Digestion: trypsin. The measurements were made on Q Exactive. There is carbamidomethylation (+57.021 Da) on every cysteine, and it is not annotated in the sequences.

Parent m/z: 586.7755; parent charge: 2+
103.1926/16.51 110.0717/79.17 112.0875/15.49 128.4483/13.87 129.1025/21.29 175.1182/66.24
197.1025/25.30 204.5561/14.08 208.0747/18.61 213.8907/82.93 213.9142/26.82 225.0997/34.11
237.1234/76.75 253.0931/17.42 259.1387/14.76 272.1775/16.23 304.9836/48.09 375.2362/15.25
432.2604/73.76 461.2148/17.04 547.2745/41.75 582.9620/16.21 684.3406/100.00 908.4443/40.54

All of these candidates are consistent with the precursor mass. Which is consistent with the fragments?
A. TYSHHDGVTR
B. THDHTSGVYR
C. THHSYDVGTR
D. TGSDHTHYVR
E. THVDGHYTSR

Which one? A, TYSHHDGVTR.

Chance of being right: 0.99
Annotation:
175.1182  y1
375.2362  y3
432.2604  y4
547.2745  y5
684.3406  y6
908.4443  y8
259.1387  y2-17
237.1234  a2
197.1025  internal-SH-28
225.0997  internal-SH
253.0931  internal-HD
110.0717  imm(H)
112.0875  imm(R-17)